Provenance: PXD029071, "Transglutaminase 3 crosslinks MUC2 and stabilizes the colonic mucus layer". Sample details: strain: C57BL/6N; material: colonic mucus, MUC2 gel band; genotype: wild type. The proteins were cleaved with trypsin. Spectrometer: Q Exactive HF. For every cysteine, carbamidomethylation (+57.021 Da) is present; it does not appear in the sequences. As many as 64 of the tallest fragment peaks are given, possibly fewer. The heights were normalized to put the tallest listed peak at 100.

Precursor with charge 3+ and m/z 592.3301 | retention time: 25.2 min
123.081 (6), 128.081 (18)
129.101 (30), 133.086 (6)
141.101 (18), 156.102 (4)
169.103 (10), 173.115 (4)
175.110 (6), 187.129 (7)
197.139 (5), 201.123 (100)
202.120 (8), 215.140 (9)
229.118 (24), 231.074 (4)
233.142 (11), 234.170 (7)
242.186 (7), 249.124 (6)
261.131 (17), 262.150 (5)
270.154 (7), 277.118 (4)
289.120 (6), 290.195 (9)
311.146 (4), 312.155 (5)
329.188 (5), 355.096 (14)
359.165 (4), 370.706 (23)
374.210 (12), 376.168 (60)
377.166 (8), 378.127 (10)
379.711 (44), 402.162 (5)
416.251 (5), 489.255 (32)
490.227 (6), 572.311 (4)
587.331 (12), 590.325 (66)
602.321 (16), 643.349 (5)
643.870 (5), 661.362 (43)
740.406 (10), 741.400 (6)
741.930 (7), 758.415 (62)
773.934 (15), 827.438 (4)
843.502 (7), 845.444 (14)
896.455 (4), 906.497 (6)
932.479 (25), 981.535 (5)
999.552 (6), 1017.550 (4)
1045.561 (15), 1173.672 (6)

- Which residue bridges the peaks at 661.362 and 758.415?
  gap=97.053; residue=proline (P); residue mass=97.053

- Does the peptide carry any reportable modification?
  Modified: yes (oxidation on M3).

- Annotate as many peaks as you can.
  y2 = 262.150 | y5 = 590.325 | y6 = 661.362 | y7 = 758.415 | y7^2 = 379.711 | y8 = 845.444 | y9 = 932.479 | y10 = 1045.561 | y11^2 = 587.331 | y12^2 = 643.870 | y14^2 = 773.934 | b2 = 229.118 | b5 = 602.321 | b7 = 843.502 | y3-NH3 = 359.165 | y5-H2O = 572.311 | y6-H2O = 643.349 | y7-H2O = 740.406 | y7-H2O^2 = 370.706 | y8-H2O = 827.438 | y14-CH4SO^2 = 741.930 | b3-CH4SO = 312.155 | b9-H2O = 999.552 | a2 = 201.123 | int TL = 215.140 | int IK = 242.186 | int IM[Oxidation]L = 374.210 | int KLSS = 416.251

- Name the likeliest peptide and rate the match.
  DIM[Oxidation]LIKLSSPATLNSR
Estimated confidence: 0.99

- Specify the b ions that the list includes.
  b2, b5 and b7.

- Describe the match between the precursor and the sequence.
  Calculation gives m/z 592.3292, hence an error of +1.5 ppm.